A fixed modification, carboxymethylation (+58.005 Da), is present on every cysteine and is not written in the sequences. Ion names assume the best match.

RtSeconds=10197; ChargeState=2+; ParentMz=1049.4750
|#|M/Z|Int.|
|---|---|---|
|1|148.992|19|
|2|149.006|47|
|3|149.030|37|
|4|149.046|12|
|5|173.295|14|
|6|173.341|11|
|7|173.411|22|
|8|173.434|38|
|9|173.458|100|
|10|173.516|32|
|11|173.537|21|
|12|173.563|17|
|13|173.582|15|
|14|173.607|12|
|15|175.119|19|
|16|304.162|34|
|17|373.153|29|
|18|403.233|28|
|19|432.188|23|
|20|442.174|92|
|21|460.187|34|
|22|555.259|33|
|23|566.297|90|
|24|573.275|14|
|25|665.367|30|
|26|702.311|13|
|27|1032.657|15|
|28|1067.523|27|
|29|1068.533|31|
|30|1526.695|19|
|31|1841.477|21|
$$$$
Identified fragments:
y1: 175.119
y2: 304.162
y3: 403.233
y4: 566.297
y5: 665.367
y8: 1067.523
b3: 373.153
b4: 460.187
b5: 573.275
b6: 702.311
b4-H2O: 442.174
b5-H2O: 555.259
a4: 432.188
y8 M+1: 1068.533
Best hit: [-17.0265]-QFNSIEDDVCQLVYVER
Est. probability: 0.99
Other contenders: none close
Modified residues: cyclisation to pyroglutamate on the N-terminus; Elemental formula: C91H136N22O33S; Calculated monoisotopic mass: 2096.9361 Da; Matched intensity: 52%; Backbone bonds with an ion: 10 of 16; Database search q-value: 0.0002; From protein: BRCA1-associated protein (BRAP, Q7Z569)

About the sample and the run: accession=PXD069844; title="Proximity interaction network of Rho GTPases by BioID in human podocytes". Organism of origin: Homo sapiens. BioID proximity labelling in immortalized human podocytes with BirA-tagged RhoA, Rac1 and Cdc42 baits. Baits cover wild-type, nucleotide-free and constitutively active forms to map interactors of each nucleotide state. Conditions of this sample: material: immortalized podocytes, streptavidin pulldown; treatment: BioID bait Rac1; genotype: wild type. Protein cleavage by trypsin. Acquisition instrument: Orbitrap Fusion.